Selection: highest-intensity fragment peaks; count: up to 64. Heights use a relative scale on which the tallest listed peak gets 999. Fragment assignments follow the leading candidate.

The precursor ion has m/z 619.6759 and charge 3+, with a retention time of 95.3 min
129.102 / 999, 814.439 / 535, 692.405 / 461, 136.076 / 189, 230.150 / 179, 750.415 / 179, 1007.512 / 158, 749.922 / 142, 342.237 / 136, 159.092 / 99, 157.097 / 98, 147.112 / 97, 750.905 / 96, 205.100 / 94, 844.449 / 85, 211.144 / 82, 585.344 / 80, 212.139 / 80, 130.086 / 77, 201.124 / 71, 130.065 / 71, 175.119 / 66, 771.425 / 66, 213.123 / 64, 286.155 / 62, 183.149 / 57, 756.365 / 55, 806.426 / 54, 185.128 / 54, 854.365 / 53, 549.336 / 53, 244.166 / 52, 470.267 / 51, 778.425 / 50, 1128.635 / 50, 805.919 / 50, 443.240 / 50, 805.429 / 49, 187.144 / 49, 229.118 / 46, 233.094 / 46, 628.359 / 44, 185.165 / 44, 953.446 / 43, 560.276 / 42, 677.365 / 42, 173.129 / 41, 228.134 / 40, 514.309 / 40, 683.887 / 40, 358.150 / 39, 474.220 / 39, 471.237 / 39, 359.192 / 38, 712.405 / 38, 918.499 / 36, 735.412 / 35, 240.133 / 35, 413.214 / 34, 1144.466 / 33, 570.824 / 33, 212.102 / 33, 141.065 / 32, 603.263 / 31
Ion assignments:
y1	147.11
y2	244.17
y4	514.31
y5	585.34
y6	771.43
y7	918.50
y9	1128.64
y11^2	692.41
y12^2	749.92
y13^2	814.44
b2	230.15
b3	359.19
b4	474.22
b8^2	470.27
y1-H2O	129.10
y1-NH3	130.09
y11-NH3^2	683.89
y13-H2O^2	805.43
y13-NH3^2	805.92
b2-H2O	212.14
b2-NH3	213.12
imm W	159.09
y13-NH3^2 13C	806.43
Sequence: TKEDVRPIFWANRPK
Confidence: high
Mods: none | Elemental formula: C85H133N25O22 | Theoretical neutral mass: 1856.0057 Da | Precursor mass error: +0.1 ppm | Intensity explained: 57% | Bonds covered: 10 of 14 | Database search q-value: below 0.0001 | Neutral mass: 1856.006 Da

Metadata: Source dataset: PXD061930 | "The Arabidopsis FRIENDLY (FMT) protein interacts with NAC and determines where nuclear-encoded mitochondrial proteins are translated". Source species: Arabidopsis thaliana. The protease here was trypsin. For these measurements the instrument was Q Exactive Plus.